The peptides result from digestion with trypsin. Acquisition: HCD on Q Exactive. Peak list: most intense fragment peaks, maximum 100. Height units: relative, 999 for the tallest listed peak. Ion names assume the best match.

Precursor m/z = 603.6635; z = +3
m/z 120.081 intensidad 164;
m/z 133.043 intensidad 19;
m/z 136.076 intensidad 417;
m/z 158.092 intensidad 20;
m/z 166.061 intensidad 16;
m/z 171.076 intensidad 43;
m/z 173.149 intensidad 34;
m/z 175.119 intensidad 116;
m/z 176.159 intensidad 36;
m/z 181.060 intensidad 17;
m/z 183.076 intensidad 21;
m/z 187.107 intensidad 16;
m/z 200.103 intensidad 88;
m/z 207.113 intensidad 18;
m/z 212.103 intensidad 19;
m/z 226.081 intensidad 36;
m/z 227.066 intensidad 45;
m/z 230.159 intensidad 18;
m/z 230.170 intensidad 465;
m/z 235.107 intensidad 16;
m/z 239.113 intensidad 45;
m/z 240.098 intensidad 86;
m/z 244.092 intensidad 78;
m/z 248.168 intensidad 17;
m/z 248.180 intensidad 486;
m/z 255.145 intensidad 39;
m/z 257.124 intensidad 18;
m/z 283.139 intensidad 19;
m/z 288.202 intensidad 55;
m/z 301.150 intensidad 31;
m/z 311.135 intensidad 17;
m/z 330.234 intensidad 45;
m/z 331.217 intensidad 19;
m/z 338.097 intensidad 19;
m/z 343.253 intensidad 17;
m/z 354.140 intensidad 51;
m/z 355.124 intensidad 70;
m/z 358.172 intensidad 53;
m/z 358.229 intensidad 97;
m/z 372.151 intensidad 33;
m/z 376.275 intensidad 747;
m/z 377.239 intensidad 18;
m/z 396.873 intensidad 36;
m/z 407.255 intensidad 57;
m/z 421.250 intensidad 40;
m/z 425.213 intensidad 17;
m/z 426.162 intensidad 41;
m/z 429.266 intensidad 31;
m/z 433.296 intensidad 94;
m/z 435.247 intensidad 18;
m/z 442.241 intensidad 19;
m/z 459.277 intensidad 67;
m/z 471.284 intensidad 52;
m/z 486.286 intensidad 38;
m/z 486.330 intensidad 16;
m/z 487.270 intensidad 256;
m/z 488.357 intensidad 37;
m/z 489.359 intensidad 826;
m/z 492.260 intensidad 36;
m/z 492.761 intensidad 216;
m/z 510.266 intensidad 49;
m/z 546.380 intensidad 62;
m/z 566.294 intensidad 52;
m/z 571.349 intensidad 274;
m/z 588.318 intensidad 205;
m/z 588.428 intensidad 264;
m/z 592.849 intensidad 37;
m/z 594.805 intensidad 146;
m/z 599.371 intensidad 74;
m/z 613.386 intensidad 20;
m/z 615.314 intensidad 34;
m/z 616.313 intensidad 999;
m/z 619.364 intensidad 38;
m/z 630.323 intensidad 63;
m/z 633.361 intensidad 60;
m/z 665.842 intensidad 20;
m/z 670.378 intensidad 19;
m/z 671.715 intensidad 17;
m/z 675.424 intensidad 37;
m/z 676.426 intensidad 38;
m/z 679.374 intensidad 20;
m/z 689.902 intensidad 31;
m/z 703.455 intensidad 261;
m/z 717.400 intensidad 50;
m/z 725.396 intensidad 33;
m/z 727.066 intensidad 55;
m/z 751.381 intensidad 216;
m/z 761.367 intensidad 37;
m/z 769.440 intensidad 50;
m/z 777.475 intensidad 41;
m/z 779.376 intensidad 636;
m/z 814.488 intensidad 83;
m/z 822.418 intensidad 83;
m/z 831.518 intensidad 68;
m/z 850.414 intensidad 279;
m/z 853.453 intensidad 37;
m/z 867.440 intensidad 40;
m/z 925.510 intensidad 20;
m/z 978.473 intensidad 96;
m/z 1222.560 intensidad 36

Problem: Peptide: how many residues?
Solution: Peptide length = 12 residues.

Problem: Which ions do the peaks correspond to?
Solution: y(1) (376.275); y(2) (489.359); y(3) (588.428); y(4) (703.455); y(5) (831.518); b(2) (358.229); b(3) (487.270); b(4) (616.313); b(5) (779.376); b(6) (850.414); b(7) (978.473); y(5)-NH3 (814.488); y(5)-H2O^2+ (407.255); y(6)-H2O^2+ (471.284); b(5)-H2O (761.367); a(2) (330.234); a(3) (459.277); a(4) (588.318); a(5) (751.381); a(6) (822.418); internal AQ (200.103); internal YA-CO (207.113); internal YA (235.107); internal QD (244.092); internal QQ (257.124); internal QQD (372.151); imm(Y) (136.076); intact tag (230.170)

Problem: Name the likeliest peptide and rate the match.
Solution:
  (tmt)-GAEEYAQQDVLK(tmt) - almost certain